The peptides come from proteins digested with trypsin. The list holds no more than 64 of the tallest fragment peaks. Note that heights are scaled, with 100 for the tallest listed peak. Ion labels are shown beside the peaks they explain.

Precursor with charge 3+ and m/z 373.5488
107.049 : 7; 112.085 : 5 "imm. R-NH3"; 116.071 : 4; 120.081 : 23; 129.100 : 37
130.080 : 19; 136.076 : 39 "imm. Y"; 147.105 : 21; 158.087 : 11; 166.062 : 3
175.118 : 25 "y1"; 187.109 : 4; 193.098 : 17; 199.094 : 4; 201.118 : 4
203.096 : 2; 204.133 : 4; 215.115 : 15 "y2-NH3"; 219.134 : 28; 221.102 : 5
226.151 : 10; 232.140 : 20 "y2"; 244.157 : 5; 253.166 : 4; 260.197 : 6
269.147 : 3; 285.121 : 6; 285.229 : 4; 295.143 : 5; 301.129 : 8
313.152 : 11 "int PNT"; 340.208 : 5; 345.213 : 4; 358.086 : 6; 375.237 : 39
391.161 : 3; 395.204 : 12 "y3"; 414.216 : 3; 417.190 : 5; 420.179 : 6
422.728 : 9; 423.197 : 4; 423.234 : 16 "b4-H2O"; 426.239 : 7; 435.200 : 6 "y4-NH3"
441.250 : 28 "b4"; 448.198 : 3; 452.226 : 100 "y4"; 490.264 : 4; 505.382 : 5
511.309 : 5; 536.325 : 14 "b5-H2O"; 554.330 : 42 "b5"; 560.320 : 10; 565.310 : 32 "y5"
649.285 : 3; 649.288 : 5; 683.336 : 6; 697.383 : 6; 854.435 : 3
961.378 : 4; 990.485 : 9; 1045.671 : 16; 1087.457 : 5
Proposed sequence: KPNTLIGYGR - 99%
Mass error: +0.2 ppm; Share of listed intensity explained: 46%; Cleavages seen: 6 of 9; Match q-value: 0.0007; Neutral mass: 1117.625 Da